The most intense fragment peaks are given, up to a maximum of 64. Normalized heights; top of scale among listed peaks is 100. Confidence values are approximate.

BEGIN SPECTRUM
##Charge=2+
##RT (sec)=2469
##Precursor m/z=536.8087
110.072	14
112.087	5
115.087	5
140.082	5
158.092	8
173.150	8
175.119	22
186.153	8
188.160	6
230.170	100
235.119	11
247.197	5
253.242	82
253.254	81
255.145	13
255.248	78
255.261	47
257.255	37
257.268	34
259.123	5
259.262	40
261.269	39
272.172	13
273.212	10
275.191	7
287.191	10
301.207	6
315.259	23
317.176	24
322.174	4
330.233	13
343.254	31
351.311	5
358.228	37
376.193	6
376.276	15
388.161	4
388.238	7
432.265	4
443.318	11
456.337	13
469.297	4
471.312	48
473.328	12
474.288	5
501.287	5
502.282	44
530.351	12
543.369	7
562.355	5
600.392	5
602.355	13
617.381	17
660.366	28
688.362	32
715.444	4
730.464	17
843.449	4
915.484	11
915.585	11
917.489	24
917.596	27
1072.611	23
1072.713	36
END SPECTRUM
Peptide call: (+229.16)-ASNWIPR
Conf.: high
Calculated monoisotopic mass: 1071.6028 Da; Mass error: +0.0 ppm; Bond coverage: 6 of 6; Organism: Pisum sativum; Order taken from the database: none
Fragment ions: 175.119 y1 | 272.172 y2 | 301.207 b1 | 388.238 b2 | 502.282 b3 | 688.362 b4 | 158.092 y1-NH3 | 255.145 y2-NH3 | 273.212 a1 | 474.288 a3 | 660.366 a4 | 1072.611 prec | 112.087 imm(R-NH3) | 230.170 tag ion

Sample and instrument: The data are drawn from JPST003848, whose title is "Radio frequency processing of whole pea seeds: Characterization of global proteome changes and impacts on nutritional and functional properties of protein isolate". Sample organism: Lathyrus oleraceus subsp. oleraceus. Sample details: material: seed protein isolate. The digesting enzyme was trypsin. Run on Q Exactive.